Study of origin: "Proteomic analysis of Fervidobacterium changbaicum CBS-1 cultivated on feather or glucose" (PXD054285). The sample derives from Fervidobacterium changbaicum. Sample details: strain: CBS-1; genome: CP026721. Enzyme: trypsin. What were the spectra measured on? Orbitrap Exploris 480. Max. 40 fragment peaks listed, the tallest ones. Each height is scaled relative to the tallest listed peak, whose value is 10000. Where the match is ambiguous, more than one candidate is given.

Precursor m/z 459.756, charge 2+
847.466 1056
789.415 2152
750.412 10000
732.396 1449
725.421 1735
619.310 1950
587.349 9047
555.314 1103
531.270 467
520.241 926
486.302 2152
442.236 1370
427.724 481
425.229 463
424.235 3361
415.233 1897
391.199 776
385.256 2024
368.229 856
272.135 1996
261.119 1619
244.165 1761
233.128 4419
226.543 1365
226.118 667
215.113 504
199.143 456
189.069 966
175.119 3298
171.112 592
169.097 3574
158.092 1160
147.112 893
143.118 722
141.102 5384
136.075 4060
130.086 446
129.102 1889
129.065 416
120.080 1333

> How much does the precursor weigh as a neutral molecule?
Neutral mass = 2 × (m/z − 1.00728) = 917.497 Da.

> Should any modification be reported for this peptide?
No modifications to list.

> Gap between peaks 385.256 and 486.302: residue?
Gap 101.046: threonine (T), residue mass 101.048.

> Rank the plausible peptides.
{"APYTTPIR": "99%"}

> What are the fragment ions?
750.412: y6+, 587.349: y5+, 141.102: a2+, 136.075: imm. Y, 169.097: b2+, 424.235: y7++, 175.119: y1+, 486.302: y4+, 385.256: y3+, 415.233: y7-H2O++, 732.396: y6-H2O+, 158.092: y1-NH3+, 847.466: y7+, 368.229: y3-NH3+
Another precursor seems to contribute: MGIVEM[Oxidation]PK [z=2] - 147.112: y1+, 189.069: b2+, 244.165: y2+, 391.199: y3+, 520.241: y4+, 619.310: y5+, 789.415: y7+